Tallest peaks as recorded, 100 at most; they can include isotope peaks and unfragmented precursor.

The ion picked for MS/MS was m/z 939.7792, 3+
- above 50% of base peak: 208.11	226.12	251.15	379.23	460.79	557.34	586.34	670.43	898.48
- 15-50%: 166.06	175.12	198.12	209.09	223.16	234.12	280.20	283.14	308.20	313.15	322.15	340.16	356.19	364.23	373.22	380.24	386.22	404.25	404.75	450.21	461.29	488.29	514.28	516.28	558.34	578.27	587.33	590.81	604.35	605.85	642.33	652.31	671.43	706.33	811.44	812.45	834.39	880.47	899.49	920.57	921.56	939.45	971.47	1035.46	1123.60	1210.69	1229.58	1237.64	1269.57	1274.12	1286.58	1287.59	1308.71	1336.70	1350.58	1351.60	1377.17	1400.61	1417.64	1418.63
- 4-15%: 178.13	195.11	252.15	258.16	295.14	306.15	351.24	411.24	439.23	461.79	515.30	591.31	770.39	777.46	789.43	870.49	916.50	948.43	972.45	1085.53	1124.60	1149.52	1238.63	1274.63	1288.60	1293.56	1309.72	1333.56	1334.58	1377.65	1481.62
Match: QPPPLAPQS[-18.0106]PQGGVMGGSNSNQQQQM[+15.9949]R
Estimated probability: 85%
Chemical formula: C115H185N39O40S2
Precursor mass error: +2.7 ppm
Share of listed intensity explained: 51%
Bonds covered: 17 of 26
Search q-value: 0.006
Protein's organism: Homo sapiens
Measured neutral mass: 2816.316 Da
Residues whose order the peaks leave open: Q1-P2, P3-A6, P7-S9, P10-Q11, G17-S18
Identified fragments:
175.12,y1
198.12,a2
208.11,b2-H2O
209.09,b2-NH3
226.12,b2
258.16,y2-CH4SO
283.14,int PQG
295.14,int PQS[-18.0106]
306.15,b3-NH3
308.20,int PPL
322.15,y2
340.16,int PQGG
379.23,int PPLA
380.24,int PPLA 13C
386.22,y3-CH4SO
439.23,int PQGGV
450.21,y3
514.28,y4-CH4SO
515.30,b5-H2O
516.28,b5-NH3
578.27,y4
586.34,b6-H2O
604.35,b6
706.33,y5
770.39,y6-CH4SO
811.44,b8-H2O
812.45,b8-H2O 13C
834.39,y6
870.49,a9
880.47,b9-H2O
898.48,b9
899.49,b9 13C
948.43,y7
971.47,y8-CH4SO
1035.46,y8
1123.60,b11
1124.60,b11 13C
1149.52,y9
1237.64,b13
1286.58,y12-CH4SO
1287.59,y12-CH4SO 13C
1288.60,y12-CH4SO 13C2
1293.56,y11
1308.71,a14
1309.72,a14 13C
1333.56,y12-NH3
1336.70,b14
1350.58,y12
1351.60,y12 13C
1481.62,y13

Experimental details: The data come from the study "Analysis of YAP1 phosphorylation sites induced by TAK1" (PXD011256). This one is from Homo sapiens. Recorded for this sample: strain: HEK293T; material: cells; genotype: Flag-YAP with HA-TAK1 overexpression; extract: anti-Flag immunoprecipitate (YAP). The protein sample was treated with trypsin for digestion. Recorded with HCD fragmentation (instrument: LTQ Orbitrap Elite).